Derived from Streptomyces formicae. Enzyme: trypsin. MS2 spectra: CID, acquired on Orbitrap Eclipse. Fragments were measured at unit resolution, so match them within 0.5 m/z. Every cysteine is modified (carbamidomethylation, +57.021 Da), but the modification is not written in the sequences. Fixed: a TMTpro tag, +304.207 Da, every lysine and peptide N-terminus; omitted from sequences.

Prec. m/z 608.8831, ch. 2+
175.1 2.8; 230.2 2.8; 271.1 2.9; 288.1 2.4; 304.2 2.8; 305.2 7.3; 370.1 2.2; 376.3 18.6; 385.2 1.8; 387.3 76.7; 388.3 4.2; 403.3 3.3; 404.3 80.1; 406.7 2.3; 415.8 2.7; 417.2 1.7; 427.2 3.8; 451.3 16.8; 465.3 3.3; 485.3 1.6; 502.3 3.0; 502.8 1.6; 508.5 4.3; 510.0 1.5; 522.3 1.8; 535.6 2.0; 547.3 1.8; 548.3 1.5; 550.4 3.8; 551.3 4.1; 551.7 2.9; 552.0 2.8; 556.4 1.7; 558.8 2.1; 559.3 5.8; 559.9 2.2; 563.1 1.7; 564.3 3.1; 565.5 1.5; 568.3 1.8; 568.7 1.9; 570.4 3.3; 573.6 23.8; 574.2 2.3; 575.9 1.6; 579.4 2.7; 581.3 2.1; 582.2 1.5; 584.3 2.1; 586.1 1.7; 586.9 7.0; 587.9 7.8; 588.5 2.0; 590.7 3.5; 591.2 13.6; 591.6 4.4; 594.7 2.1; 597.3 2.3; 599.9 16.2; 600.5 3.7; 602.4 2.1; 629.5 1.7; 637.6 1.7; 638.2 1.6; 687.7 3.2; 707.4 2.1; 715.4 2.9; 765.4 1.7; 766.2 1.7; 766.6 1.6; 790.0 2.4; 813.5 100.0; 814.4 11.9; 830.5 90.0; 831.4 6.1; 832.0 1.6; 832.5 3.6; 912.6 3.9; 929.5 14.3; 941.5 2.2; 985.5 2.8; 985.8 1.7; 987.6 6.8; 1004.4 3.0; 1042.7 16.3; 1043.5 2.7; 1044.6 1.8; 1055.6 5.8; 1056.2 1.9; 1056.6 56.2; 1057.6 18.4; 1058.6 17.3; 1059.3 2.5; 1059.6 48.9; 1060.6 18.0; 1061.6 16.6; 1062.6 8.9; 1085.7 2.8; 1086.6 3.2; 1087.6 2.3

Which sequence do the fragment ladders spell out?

The precursor ion (m/z 608.8831, charge 2+) has a neutral mass of 1215.752 Da.

y series | from C-terminus | start H2O + H+ (19.018):
y1 175.1: +156.1 = R
y2 288.1: +113.0 = L/I
y3 387.3: +99.2 = V
y4 502.3: +115.0 = D
y(n) 813.5: +311.2 = residues left unassigned
Whole peptide (MH+) minus the last y ion: 403.3 = V with the terminal +304.21

b ions read from the N-terminal end; the starting point is a proton (1.007):
b1 404.3: +403.3 = V with the terminal +304.21
b3 602.4: +198.1 = a mass that would fit P + T, or V + V
b4 715.4: +113.0 = L/I
b5 830.5: +115.1 = D
b6 929.5: +99.0 = V
b7 1042.7: +113.2 = L/I
Step from the last b ion to MH+ less water: 156.0 = R

What the steps support is V[198.1 Da]LDVLR; they leave the rest open. L is written for L/I.

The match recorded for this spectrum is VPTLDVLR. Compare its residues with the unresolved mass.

198.1: PT, 198.100 by calculation
The whole peptide comes to 1215.751 Da, against 1215.752 measured.

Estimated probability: 0.98
Annotated peaks: y1 175.1, y2 288.1, a1 376.3, y3 387.3, y3 iso1 388.3, b1 404.3, y4 502.3, b3-18 584.3, precursor-18^2 599.9, b3 602.4, b4 715.4, y7 813.5, y7 iso1 814.4, b5 830.5, b5 iso1 831.4, b6 929.5, b7 1042.7, b7 iso1 1043.5